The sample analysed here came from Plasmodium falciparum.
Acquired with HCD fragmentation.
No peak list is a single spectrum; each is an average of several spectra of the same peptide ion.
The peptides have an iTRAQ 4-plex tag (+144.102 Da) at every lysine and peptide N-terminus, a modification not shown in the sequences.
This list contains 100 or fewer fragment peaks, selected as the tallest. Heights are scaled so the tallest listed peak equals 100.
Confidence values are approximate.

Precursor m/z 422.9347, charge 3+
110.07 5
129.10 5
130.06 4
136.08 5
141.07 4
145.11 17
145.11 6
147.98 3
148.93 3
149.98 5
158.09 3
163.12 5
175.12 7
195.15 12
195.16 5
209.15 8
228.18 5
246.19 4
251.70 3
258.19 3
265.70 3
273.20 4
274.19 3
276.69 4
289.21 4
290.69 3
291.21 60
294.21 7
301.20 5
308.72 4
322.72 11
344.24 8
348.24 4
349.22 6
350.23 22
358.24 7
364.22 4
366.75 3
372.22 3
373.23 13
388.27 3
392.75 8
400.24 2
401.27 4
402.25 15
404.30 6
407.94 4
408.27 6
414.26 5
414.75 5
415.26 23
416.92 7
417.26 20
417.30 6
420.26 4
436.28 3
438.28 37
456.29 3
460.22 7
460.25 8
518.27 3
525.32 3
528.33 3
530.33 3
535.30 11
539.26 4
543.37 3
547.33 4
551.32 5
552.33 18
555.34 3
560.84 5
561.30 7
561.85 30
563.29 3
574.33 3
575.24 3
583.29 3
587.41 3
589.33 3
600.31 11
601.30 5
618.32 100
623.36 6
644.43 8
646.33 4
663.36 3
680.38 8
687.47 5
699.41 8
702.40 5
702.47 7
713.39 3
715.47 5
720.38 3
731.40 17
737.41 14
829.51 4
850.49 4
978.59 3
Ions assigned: 291.21 (y(1)) | 438.28 (y(2)) | 552.33 (y(3)) | 623.36 (y(4)) | 680.38 (y(5)) | 737.41 (y(6)) | 850.49 (y(7)) | 417.30 (b(1)) | 265.70 (b(2) 2+) | 587.41 (b(3)) | 294.21 (b(3) 2+) | 644.43 (b(4)) | 322.72 (b(4) 2+) | 715.47 (b(5)) | 358.24 (b(5) 2+) | 829.51 (b(6)) | 415.26 (b(6) 2+) | 273.20 (y(1)-H2O) | 274.19 (y(1)-NH3) | 535.30 (y(3)-NH3) | 663.36 (y(5)-NH3) | 720.38 (y(6)-NH3) | 687.47 (a(5)) | 417.26 (prec-NH3 3+) | 145.11 (tag ion)
Matches:
  KIGGANFK - 0.99
Modifications: only the fixed ones; Chemical formula: C50[13C]9H99N14[15N]3O13; Intensity explained: 35%; Bonds covered: 7 of 7